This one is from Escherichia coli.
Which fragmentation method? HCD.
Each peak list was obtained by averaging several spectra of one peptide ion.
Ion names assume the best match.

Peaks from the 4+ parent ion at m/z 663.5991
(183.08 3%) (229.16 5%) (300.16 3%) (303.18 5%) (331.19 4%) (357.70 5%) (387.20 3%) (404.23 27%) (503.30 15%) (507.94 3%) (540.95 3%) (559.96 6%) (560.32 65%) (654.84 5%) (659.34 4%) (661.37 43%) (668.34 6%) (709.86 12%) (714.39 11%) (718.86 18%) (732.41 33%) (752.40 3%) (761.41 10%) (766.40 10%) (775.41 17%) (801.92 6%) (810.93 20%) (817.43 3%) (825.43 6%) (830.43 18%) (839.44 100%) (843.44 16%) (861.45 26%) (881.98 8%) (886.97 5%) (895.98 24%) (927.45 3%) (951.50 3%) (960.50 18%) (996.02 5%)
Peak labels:
ion	m/z
y2+ +QR	303.18
y3+ +T	404.23
y4+ +V	503.30
y5+ +G	560.32
y6+ +T	661.37
y6++	331.19
y7+ +A	732.41
y8+ +E	861.45
b11++	668.34
b12++ +T	718.86
b13++ +L	775.41
b14++ +A	810.93
b14+++	540.95
b15++ +G	839.44
b15+++	559.96
b16++ +I	895.98
b17++ +E	960.50
b18++ +A	996.02
y3-NH3+	387.20
y7-H2O+	714.39
y7-H2O++	357.70
y8-H2O+	843.44
b2-H2O+	183.08
b12-H2O++	709.86
b13-H2O++	766.40
b14-H2O++	801.92
b15-H2O++	830.43
b16-H2O++	886.97
b17-H2O++	951.50
prec-NH3++++	659.34
GIE internal	300.16
Interpretation: EANKIIREHEDTLAGIEATGVTQR
How sure: very strong
Modified residues: none
Monoisotopic mass: 2650.3675 Da
Share of listed intensity explained: 92%
Bonds covered: 12 of 23
Protein match: Protein YciN (yciN, P0AB61)
Position in protein: 16-39
Organism: Escherichia coli